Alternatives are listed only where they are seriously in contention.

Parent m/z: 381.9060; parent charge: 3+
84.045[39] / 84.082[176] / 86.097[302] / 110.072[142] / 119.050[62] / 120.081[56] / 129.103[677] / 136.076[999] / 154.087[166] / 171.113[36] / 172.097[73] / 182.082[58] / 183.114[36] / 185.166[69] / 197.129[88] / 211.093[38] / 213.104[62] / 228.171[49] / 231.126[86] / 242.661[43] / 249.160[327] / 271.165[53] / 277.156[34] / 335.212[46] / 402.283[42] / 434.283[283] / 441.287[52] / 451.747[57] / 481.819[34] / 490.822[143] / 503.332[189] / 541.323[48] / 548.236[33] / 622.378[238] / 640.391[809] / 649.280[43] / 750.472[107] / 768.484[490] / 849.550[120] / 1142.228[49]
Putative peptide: YIVKHTKRV (prob. 0.99)
PTMs: none; Chemical formula: C53H90N16O12; Theoretical neutral mass: 1142.6924 Da; Error: +3.3 ppm; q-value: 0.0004; From protein: Zinc finger protein 518B (ZNF518B, Q9C0D4); Residues: 204-212; Precursor neutral mass: 1142.696 Da; Order not fixed by the main ion series: K7-V9
Fragment annotation: 84.082 = imm K-NH3; 86.097 = imm L/I; 110.072 = imm H; 136.076 = imm Y; 228.171 = internal-VK; 249.160 = a2; 277.156 = b2; 402.283 = y3; 434.283 = y7++; 481.819 = y8-H2O++; 490.822 = y8++; 503.332 = y4; 622.378 = y5-H2O; 640.391 = y5; 750.472 = y6-H2O; 768.484 = y6; 849.550 = y7-H2O

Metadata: The sample was obtained from Homo sapiens. Recorded for this sample: extract: MHC class I immunoprecipitated peptides. No protease was used to prepare these peptides. Acquisition was done on orbitrap.